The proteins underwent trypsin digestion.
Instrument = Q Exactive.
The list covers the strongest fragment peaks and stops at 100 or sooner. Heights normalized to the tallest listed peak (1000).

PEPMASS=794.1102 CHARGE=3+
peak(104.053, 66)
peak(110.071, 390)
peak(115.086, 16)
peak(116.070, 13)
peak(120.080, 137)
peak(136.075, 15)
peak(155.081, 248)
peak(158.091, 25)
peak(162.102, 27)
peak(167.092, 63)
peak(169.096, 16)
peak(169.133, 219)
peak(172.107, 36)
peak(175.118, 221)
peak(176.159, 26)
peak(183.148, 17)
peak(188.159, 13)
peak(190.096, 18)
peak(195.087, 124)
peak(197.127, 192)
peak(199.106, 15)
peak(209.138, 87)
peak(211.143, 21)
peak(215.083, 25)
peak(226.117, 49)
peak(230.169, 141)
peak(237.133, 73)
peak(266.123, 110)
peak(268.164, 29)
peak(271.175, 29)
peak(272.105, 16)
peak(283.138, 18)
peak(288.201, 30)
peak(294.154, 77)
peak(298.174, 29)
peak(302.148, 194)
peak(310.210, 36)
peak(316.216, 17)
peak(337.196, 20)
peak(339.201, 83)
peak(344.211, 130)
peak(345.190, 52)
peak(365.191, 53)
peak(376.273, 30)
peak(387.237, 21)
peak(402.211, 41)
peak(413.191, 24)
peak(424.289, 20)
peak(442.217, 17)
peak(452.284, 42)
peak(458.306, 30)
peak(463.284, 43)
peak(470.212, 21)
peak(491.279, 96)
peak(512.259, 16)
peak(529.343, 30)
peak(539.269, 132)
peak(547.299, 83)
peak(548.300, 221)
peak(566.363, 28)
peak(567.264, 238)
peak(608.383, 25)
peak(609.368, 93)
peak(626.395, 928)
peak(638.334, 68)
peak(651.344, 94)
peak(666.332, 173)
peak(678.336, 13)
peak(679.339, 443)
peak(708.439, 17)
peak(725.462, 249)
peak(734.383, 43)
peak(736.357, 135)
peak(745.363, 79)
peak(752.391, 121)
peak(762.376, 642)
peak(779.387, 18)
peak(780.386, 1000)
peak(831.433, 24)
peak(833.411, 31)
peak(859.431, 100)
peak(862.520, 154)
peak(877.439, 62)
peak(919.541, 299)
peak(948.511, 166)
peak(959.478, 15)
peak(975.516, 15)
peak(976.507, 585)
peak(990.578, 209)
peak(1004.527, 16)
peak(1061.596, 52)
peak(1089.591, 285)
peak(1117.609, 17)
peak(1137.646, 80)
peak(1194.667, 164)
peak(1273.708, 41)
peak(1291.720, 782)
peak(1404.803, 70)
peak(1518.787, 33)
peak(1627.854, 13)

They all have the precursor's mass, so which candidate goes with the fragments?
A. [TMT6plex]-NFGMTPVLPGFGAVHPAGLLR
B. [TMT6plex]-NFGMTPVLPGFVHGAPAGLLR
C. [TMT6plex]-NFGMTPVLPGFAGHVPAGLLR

C
Matched fragment ions of the b and y series: 20 for A, 18 for B and 22 for C.

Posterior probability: 99%
Marked peaks:
104.05 → imm(M)
110.07 → imm(H)
120.08 → imm(F)
155.08 → PG internal
158.09 → y1-NH3
167.09 → GH-CO internal
169.10 → PA internal
169.13 → PV-CO internal
175.12 → y1
183.15 → LP-CO internal
195.09 → GH internal
197.13 → PV internal
199.11 → TP internal
209.14 → HV-CO internal
211.14 → LP internal
226.12 → PAG internal
230.17 → cleaved tag
237.13 → HV internal
266.12 → AGH internal
268.16 → LPG internal
271.18 → y2-NH3
288.20 → y2
294.15 → GHV internal
298.17 → TPV internal
302.15 → PGF internal
310.21 → PVL internal
316.22 → a1
339.20 → PAGL internal
344.21 → b1
365.19 → AGHV internal
413.19 → FAGH internal
452.28 → PAGLL internal
458.31 → y4
463.28 → a2
491.28 → b2
529.34 → y5
548.30 → b3
567.26 → PGFAGH internal
609.37 → y6-NH3
626.40 → y6
651.34 → a4
679.34 → b4
708.44 → y7-NH3
725.46 → y7
752.39 → a5
762.38 → b5-H2O
780.39 → b5
859.43 → b6-H2O
862.52 → y8
877.44 → b6
919.54 → y9
948.51 → a7
959.48 → b7-NH3
976.51 → b7
990.58 → y10
1061.60 → a8
1089.59 → b8
1137.65 → y11
1194.67 → y12
1291.72 → y13
1404.80 → y14
1518.79 → b13